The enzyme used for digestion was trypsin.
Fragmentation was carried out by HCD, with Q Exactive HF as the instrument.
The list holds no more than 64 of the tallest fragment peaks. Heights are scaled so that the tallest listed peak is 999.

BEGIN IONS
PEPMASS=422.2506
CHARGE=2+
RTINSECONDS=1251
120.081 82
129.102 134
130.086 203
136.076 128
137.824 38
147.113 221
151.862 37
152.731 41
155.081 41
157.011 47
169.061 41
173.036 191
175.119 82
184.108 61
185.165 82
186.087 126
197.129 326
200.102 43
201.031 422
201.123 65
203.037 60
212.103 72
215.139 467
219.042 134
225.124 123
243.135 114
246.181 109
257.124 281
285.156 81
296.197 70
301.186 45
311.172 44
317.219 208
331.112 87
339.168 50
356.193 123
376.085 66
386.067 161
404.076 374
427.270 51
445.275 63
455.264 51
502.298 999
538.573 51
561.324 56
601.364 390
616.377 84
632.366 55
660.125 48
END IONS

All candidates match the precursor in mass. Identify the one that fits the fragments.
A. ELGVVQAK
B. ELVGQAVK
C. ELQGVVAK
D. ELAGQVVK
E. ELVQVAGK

Result: B, ELVGQAVK.

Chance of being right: 0.98
Labelled peaks:
129.102 y1-H2O
130.086 y1-NH3
147.113 y1
186.087 internal-GQ
200.102 internal-QA
215.139 a2
225.124 b2-H2O
243.135 b2
246.181 y2
257.124 internal-GQA
285.156 internal-VGQ
301.186 y6++
317.219 y3
356.193 internal-VGQA
445.275 y4
502.298 y5
601.364 y6